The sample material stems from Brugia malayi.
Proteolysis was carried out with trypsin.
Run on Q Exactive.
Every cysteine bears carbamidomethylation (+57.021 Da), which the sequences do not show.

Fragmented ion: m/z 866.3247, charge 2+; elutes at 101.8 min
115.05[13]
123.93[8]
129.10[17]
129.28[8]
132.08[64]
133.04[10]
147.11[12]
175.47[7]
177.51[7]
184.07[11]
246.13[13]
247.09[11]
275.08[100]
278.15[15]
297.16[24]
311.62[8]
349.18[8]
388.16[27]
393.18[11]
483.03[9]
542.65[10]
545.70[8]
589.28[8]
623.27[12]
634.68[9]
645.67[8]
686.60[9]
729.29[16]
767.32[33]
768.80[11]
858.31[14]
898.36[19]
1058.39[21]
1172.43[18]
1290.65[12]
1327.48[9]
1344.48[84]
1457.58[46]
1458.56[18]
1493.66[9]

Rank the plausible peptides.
{"NCIGDNCMGSTEDMK": "almost certain"}

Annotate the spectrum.
275.08 → b2
1344.48 → y12
1457.58 → y13
767.32 → y7
388.16 → b3
1058.39 → y9
898.36 → y8
1172.43 → y10
129.10 → y1-H2O
729.29 → y13++
278.15 → y2
623.27 → y5
147.11 → y1
247.09 → a2
393.18 → y3
133.04 → imm. C(cam)
1327.48 → y12-NH3

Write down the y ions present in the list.
y1, y2, y3, y5, y7, y8, y9, y10, y12 and y13.

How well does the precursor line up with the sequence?
Computed m/z 866.3257, giving -1.1 ppm error.

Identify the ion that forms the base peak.
That peak, m/z 275.08, is b2: the first 2 residues (NC), charge 1+.